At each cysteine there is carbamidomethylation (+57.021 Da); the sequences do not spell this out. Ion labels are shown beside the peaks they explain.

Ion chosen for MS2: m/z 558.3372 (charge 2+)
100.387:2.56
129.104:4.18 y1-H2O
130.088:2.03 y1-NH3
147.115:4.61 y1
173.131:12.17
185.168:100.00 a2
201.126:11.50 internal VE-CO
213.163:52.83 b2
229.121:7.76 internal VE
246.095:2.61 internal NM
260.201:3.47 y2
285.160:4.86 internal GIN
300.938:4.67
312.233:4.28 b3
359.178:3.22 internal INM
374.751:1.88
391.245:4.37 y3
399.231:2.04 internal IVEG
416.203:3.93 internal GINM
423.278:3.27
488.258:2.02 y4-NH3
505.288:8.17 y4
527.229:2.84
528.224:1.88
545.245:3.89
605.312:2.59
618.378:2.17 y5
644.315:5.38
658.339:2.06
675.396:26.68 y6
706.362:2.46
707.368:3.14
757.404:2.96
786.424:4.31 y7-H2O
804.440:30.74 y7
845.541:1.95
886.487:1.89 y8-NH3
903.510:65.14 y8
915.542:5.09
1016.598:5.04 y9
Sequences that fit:
1) VIVEGINMIK (99%)
Mods: none; Chemical formula: C50H90N12O14S; Precursor mass error: +16.0 ppm; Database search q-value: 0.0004; Source protein: Large ribosomal subunit protein uL24 (rplX, A0A1D2JVC5); Location: 33-42; Protein's organism: Brochothrix thermosphacta; Precursor neutral mass: 1114.660 Da; Residues the ladder does not order: none

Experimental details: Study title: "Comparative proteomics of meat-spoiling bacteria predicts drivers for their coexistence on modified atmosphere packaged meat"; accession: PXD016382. The digestion used trypsin. Acquisition: HCD on Q Exactive HF-X.